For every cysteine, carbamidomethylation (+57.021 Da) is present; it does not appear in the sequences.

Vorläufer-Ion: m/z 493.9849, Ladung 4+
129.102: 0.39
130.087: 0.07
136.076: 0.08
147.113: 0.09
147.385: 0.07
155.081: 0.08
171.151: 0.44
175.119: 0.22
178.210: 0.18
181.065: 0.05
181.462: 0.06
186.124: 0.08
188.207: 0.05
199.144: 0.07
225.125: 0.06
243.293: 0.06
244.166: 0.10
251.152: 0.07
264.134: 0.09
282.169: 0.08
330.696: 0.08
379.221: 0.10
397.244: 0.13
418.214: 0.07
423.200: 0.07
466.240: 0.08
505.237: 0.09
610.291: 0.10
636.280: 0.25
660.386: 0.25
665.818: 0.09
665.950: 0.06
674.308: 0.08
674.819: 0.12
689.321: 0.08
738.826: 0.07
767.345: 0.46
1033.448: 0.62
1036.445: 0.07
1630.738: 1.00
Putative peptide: VVSGPGEEGKPYHMSQDR
Estimated confidence: near certain
Modifications: none | Elemental formula: C83H129N25O29S | Precursor mass error: -0.2 ppm | Explained intensity: 57% | Cleavages seen: 9 of 17 | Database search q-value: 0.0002 | Protein: Polypeptide N-acetylgalactosaminyltransferase (LOC113497274, A0A7E5VWR5) | Protein positions: 77-94 | Observed mass: 1971.910 Da
Peaks accounted for:
136.076	imm Y
155.081	int. GP
171.151	a2
175.119	y1
186.124	int. GK
199.144	b2
505.237	y4
636.280	y5
674.308	y11(2+)
738.826	y12(2+)
767.345	y13(2+)
1033.448	y8
1630.738	y14

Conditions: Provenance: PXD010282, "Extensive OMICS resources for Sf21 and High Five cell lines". The study covers Spodoptera frugiperda and Trichoplusia ni. Recorded for this sample: strain: High Five; material: cells; extract: tryptic peptides, high pH reversed-phase prefractionated; method: MaxQuant Andromeda peak list, HCD FTMS. The protease here was trypsin. Note that fragments of known charge are reported as if singly charged.